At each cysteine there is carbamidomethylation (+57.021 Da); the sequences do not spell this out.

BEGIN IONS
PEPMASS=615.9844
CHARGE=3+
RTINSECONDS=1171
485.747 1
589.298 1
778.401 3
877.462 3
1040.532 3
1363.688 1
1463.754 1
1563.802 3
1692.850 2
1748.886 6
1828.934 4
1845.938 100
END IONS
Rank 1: PGQTVSVHYVGTLTDGSK
Conf.: 0.90
Runners-up: none
Mods: none; Chemical formula: C80H128N22O28; Monoisotopic mass: 1844.9268 Da; Bond coverage: 7 of 17; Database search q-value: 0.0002; Precursor neutral mass: 1844.931 Da; Order not shown by the fragments: G2-Q3, T4-V5, S6-V7, G11-K18
Fragment annotation: y11^2 at 589.30; y8 at 778.40; y9 at 877.46; y10 at 1040.53; y13 at 1363.69; y15 at 1563.80; y17 at 1748.89; parent at 1845.94

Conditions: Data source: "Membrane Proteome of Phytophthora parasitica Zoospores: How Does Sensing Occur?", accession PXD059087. Sample origin: Phytophthora nicotianae. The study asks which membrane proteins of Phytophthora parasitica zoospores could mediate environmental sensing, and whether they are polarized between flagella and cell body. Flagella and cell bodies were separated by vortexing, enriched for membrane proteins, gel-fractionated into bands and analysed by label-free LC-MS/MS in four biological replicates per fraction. Sample details: material: zoospore flagella membrane fraction; time: zoospore stage; medium: V8 liquid medium, then 2% water agar for 7 days, zoospores released in water; extract: membrane-enriched (Mem-PER), SDS-PAGE gel band in-gel tryptic digest. The protease here was trypsin. Measured on timsTOF Pro.